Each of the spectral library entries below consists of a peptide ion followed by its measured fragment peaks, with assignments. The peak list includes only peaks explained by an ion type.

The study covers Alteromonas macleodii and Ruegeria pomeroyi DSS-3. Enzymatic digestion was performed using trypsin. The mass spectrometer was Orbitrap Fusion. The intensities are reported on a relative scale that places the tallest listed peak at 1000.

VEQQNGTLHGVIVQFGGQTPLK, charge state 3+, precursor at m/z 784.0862
183.149 | 176 "internal PL-CO"
185.165 | 151 "internal VI-CO"
201.123 | 858 "a(2)"
211.143 | 123 "internal PL"
213.159 | 100 "internal VI"
228.134 | 244 "internal VQ"
229.118 | 565 "b(2)"
240.097 | 284 "internal EQ-H2O"
257.124 | 168 "internal QQ"
258.107 | 120 "internal EQ"
260.196 | 116 "y(2)"
357.179 | 258 "b(3)"
357.248 | 1000 "y(3)"
458.296 | 465 "y(4)"
479.263 | 190 "y(9)-H2O++"
582.291 | 118 "b(11)++"
643.377 | 272 "y(6)"
700.398 | 815 "y(7)"
740.916 | 123 "y(14)++"
847.466 | 858 "y(8)"
958.501 | 256 "y(9)-NH3"
975.522 | 417 "y(9)"
989.034 | 219 "y(19)-NH3++"
1053.063 | 160 "y(20)-NH3++"
1053.561 | 296 "y(20)-NH3++ isotope"
1057.562 | 103 "y(10)-NH3"
1058.570 | 117 "y(10)-NH3 isotope"
1074.592 | 412 "y(10)"
1163.581 | 156 "b(11)"
1187.676 | 272 "y(11)"
1259.642 | 97 "b(12)-NH3"
1276.663 | 178 "b(12)"
1343.765 | 247 "y(13)"
Certainty: confident, 99%

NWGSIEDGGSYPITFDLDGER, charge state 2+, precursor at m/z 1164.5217
158.093 | 26 "y(1)-NH3"
159.092 | 133 "imm. W"
175.119 | 253 "y(1)"
211.144 | 24 "internal PI"
243.135 | 35 "internal IE"
273.134 | 476 "a(2)"
283.118 | 27 "b(2)-H2O"
284.103 | 111 "b(2)-NH3"
301.129 | 575 "b(2)"
313.129 | 48 "internal WGS-H2O"
331.139 | 27 "internal WGS"
341.120 | 29 "b(3)-NH3"
358.150 | 239 "b(3)"
361.183 | 651 "y(3)"
427.172 | 320 "b(4)-H2O"
445.182 | 191 "b(4)"
476.214 | 105 "y(4)"
540.258 | 98 "b(5)-H2O"
541.240 | 39 "b(5)-NH3"
589.291 | 359 "y(5)"
670.290 | 41 "b(6)-NH3"
704.322 | 154 "y(6)"
851.386 | 127 "y(7)"
952.437 | 323 "y(8)"
1145.555 | 47 "y(10)-NH3"
1162.572 | 1000 "y(10)"
1325.625 | 275 "y(11)"
1412.669 | 57 "y(12)"
1469.697 | 158 "y(13)"
1526.710 | 299 "y(14)"
1641.732 | 233 "y(15)"
1770.766 | 260 "y(16)"
2027.897 | 93 "y(19)"
Certainty: confident, 99%

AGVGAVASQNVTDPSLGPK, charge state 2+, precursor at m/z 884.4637
155.081 | 65 "internal GP"
171.113 | 53 "internal AV"
200.139 | 26 "a(3)"
214.118 | 26 "internal NV"
216.098 | 29 "internal SQ"
226.155 | 25 "y(2)-H2O"
228.134 | 126 "b(3)"
244.166 | 53 "y(2)"
257.160 | 51 "a(4)"
285.156 | 156 "b(4)"
299.171 | 65 "internal GAVA"
301.186 | 215 "y(3)"
328.196 | 236 "a(5)"
356.191 | 383 "b(5)"
414.271 | 72 "y(4)"
437.254 | 27 "b(6)-H2O"
455.263 | 115 "b(6)"
498.304 | 65 "a(7)"
508.286 | 46 "b(7)-H2O"
526.304 | 46 "b(7)"
598.354 | 1000 "y(6)"
713.383 | 102 "y(7)"
814.430 | 267 "y(8)"
913.498 | 120 "y(9)"
1027.535 | 204 "y(10)"
1138.571 | 71 "y(11)-NH3"
1155.598 | 83 "y(11)"
1242.629 | 334 "y(12)"
1313.662 | 342 "y(13)"
1412.740 | 119 "y(14)"
Certainty: confident, 99%

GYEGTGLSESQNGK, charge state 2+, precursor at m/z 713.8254
159.076 | 52 "internal GT"
187.071 | 52 "internal EG"
193.097 | 1000 "a(2)"
204.135 | 77 "y(2)"
217.082 | 78 "internal SE"
221.092 | 447 "b(2)"
318.178 | 90 "y(3)"
350.131 | 72 "b(3)"
429.210 | 68 "y(4)-NH3"
533.271 | 103 "y(5)"
662.318 | 167 "y(6)"
749.338 | 541 "y(7)"
862.425 | 75 "y(8)"
919.453 | 283 "y(9)"
1059.509 | 83 "y(11)-H2O"
1077.513 | 90 "y(11)"
1078.520 | 96 "y(11) isotope"
Certainty: confident, 99%

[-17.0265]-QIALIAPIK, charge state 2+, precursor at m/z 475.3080
157.133 | 246 "internal IA-CO"
169.097 | 163 "internal AP"
183.149 | 234 "internal PI-CO"
185.128 | 128 "internal IA"
197.128 | 346 "a(2)"
199.180 | 89 "internal LI-CO"
211.144 | 166 "internal PI"
225.123 | 71 "b(2)"
227.175 | 25 "internal LI"
242.185 | 13 "y(2)-H2O"
260.196 | 98 "y(2)"
268.165 | 50 "a(3)"
282.181 | 144 "internal IAP"
296.160 | 244 "b(3)"
298.212 | 52 "internal IAL"
339.238 | 24 "y(3)-H2O"
357.249 | 998 "y(3)"
381.250 | 201 "a(4)"
395.266 | 14 "internal LIAP"
409.244 | 170 "b(4)"
410.279 | 17 "y(4)-H2O"
428.287 | 1000 "y(4)"
541.371 | 599 "y(5)"
654.455 | 153 "y(6)"
725.488 | 103 "y(7)"
Certainty: confident, 99%